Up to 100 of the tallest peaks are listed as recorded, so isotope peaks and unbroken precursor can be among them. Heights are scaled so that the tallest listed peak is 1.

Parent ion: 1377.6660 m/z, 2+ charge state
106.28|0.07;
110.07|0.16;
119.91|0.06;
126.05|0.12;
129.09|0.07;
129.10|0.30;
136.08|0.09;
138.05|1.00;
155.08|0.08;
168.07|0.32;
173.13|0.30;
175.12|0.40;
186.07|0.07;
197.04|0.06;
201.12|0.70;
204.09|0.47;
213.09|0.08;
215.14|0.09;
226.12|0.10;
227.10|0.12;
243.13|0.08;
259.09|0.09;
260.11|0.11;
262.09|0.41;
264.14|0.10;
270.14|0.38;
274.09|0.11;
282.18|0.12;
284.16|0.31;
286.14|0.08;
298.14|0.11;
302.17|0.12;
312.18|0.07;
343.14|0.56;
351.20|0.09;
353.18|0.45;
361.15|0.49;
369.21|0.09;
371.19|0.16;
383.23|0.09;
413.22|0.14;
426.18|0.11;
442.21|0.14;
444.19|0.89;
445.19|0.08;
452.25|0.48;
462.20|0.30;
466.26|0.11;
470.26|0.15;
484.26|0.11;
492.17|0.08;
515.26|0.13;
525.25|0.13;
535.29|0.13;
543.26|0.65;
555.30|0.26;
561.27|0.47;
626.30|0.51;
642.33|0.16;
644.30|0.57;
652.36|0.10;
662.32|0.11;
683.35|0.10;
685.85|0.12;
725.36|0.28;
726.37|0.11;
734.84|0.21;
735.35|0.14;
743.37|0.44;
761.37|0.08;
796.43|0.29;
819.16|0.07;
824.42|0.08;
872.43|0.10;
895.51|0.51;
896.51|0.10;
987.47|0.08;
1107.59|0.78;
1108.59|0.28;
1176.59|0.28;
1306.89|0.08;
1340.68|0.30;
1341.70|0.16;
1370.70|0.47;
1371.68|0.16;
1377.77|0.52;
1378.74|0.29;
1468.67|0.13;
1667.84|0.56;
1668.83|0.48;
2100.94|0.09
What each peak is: b4-H2O 444.19, y10 1107.59, b2 201.12, b5-H2O 543.26, b6-H2O 644.30, internal VTC[Carbamidomethyl]-H2O 343.14, y16-H3PO4 1667.84, y8 895.51, internal VTC[Carbamidomethyl] 361.15, b5 561.27, y13-H3PO4 1370.70, b7-H2O 743.37, internal TC[Carbamidomethyl] 262.09, y1 175.12, b3-H2O 284.16, b4 462.20, a2 173.13, y7 796.43, y10 isotope 1108.59, y11-H3PO4 1176.59, y5 555.30, y13++ 734.84, immonium H 110.07, y13++ isotope 735.35, y3 413.22, y13 1468.67, y13-H3PO4++ 685.85, b3 302.17, internal EP 227.10, internal C[Carbamidomethyl]V 260.11, internal PEA 298.14, y4 484.26, b6 662.32, y6 683.35, y8 isotope 896.51, b7 761.37, b4-H2O isotope 445.19, internal PD 213.09, y2 312.18
Sequence: TVTC[Carbamidomethyl]VTVVEPEAPPS[Phospho]PDVLQAATHR, 0.99
Chemical formula: C115H189N32O42PS
Theoretical neutral mass: 2753.3095 Da
Precursor error: +2.9 ppm
Share of listed intensity explained: 55%
From protein: PHD and RING finger domain-containing protein 1 (PHRF1, Q9P1Y6)
Neutral mass: 2753.317 Da
Stretches of unproven order: T1-V2, V8-A12, P13-S15, P16-D17

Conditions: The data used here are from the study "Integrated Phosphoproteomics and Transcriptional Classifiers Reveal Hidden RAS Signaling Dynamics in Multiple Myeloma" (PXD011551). The analysed material came from Homo sapiens. Proteins were digested with trypsin. The spectra come from Q Exactive Plus, and fragmentation was by HCD.